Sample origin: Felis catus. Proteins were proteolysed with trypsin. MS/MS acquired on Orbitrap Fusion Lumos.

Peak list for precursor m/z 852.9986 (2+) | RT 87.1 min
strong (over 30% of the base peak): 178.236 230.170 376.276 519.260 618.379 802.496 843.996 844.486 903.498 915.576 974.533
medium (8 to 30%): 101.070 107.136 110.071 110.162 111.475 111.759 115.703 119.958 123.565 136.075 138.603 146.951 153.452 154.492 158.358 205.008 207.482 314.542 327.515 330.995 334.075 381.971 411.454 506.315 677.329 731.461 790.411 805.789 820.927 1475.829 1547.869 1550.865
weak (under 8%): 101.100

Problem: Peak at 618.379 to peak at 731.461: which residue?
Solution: The observed gap, 113.082, agrees with the residue mass of leucine or isoleucine (L/I), 113.084.

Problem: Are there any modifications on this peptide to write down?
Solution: Yes, it has a TMT 6/10/11-plex tag on the N-terminus and a TMT 6/10/11-plex tag on K12.

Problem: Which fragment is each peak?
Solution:
  376.276 y1 +K(+229.16)
  618.379 y3 +NQ
  731.461 y4 +L
  802.496 y5 +A
  915.576 y6 +L
  519.260 b3 +(+229.16)-SSD
  677.329 b5 +AS
  790.411 b6 +L
  903.498 b7 +L
  974.533 b8 +A
  843.996 precursor-H2O(2+)
  844.486 precursor-NH3(2+)
  101.070 Q immonium
  230.170 tag ion

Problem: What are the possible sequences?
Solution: (+229.16)-SSDASLLALNQK(+229.16)
Est. probability: 0.99

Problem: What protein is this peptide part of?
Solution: Plasmalemma vesicle associated protein (PLVAP, A0ABI8A7S7), residues 152 to 163.

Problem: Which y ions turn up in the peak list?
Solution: y1, y3, y4, y5 and y6.